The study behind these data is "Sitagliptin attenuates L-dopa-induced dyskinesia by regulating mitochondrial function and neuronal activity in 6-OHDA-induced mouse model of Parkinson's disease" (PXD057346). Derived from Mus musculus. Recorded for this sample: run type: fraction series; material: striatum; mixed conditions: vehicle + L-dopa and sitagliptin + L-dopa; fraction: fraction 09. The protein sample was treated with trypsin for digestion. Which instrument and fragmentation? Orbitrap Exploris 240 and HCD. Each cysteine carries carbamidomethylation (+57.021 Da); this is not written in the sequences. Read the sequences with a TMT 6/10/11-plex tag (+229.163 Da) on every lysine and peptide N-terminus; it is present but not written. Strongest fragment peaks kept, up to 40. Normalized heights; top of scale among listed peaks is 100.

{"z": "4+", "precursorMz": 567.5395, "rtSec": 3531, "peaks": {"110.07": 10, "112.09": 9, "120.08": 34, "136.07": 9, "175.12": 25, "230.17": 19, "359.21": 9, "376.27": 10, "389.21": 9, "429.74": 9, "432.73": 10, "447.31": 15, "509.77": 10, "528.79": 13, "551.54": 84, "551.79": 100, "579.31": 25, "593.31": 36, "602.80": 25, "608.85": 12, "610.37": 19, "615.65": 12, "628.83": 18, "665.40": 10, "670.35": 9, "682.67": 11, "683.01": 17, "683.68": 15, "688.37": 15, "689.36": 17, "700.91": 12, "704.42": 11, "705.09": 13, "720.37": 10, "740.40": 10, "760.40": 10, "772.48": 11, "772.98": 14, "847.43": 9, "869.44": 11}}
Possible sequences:
* ELREELGEAM(+15.99)SAFRVER [90%]
Elemental formula: C93[13C]4H160N27[15N]O32S; Mass error: -12.8 ppm; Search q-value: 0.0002; Source protein: U8 snoRNA-decapping enzyme (Nudt16, Q6P3D0); Taxon: Mus musculus; Residues the ladder does not order: L2-G7, A12-E16
Annotated peaks: 175.12 = y(1) +R, 389.21 = y(6)²⁺, 432.73 = y(7)²⁺ +S, 359.21 = b(1) +E, 528.79 = b(7)²⁺, 593.31 = b(8)²⁺ +E, 628.83 = b(9)²⁺ +A, 688.37 = y(5)-H2O, 689.36 = y(5)-NH3, 760.40 = y(6)-NH3, 847.43 = y(7)-NH3, 740.40 = b(4)-NH3, 869.44 = b(5)-NH3, 551.54 = precursor-CH4SO⁴⁺, 112.09 = Imm-R-NH3, 120.08 = Imm-F, 230.17 = cleaved tag, 551.79 = precursor-CH4SO⁴⁺ M+1